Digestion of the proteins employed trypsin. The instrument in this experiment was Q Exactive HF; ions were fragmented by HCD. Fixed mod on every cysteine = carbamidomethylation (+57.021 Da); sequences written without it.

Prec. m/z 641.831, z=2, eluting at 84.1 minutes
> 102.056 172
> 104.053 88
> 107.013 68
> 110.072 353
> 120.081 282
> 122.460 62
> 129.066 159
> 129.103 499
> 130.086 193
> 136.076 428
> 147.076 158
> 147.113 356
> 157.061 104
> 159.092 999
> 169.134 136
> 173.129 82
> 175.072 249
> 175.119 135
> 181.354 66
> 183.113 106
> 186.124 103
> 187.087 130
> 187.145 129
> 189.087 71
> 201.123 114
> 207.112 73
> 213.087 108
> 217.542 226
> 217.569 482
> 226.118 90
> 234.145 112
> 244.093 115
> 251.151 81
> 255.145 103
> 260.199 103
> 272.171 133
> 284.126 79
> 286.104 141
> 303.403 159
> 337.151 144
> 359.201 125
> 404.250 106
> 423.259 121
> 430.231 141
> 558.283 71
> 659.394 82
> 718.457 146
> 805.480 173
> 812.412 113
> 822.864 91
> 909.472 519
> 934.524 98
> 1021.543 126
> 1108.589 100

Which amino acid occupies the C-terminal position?
K = lysine.

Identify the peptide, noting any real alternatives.
- SSSSESPVVYLK	almost certain, 99%

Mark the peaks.
102.056: immonium E
129.103: y1-H2O
130.086: y1-NH3
136.076: immonium Y
147.076: a2
147.113: y1
157.061: b2-H2O
175.072: b2
244.093: b3-H2O
260.199: y2
423.259: y3
718.457: y6
805.480: y7
934.524: y8
1021.543: y9
1108.589: y10

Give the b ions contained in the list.
b2.

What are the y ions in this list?
y1, y2, y3, y6, y7, y8, y9 and y10.

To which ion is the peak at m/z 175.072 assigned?
The signal at m/z 175.072 corresponds to b2, namely the first 2 residues (SS), charge 1+.

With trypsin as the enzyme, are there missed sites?
The peptide contains none.